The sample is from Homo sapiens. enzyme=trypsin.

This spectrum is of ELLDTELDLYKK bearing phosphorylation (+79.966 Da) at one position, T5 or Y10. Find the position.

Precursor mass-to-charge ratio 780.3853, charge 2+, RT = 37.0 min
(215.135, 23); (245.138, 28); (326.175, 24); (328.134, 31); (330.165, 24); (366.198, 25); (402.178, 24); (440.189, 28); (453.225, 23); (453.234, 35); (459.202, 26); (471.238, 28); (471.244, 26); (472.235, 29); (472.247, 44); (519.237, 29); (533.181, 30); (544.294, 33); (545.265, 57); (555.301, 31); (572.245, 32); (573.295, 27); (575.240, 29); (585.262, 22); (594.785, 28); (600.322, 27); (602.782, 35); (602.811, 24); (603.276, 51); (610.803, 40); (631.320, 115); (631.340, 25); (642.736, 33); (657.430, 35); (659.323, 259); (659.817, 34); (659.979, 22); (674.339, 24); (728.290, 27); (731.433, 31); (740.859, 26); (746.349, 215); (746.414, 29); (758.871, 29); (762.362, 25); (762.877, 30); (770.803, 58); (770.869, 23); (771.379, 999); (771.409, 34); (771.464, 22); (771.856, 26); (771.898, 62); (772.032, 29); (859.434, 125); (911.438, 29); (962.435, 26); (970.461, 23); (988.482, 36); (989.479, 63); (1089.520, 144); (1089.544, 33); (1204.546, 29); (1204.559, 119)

The modification is on Y10: ELLDTELDLY[Phospho]KK. y4 at 631.320, y5 at 746.349 and y6 at 859.434 will fit Y10 but will not fit T5.

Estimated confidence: 0.99
Peak labels: 771.379 (parent-18^2+), 659.323 (y10^2+), 746.349 (y5), 1089.520 (y8), 859.434 (y6), 631.320 (y4), 545.265 (y8^2+), 988.482 (y7), 453.234 (b4-18), 602.782 (y9^2+), 1204.546 (y9), 911.438 (b8-18), 471.244 (b4), 330.165 (internal LDT), 215.135 (a2), 970.461 (y7-18)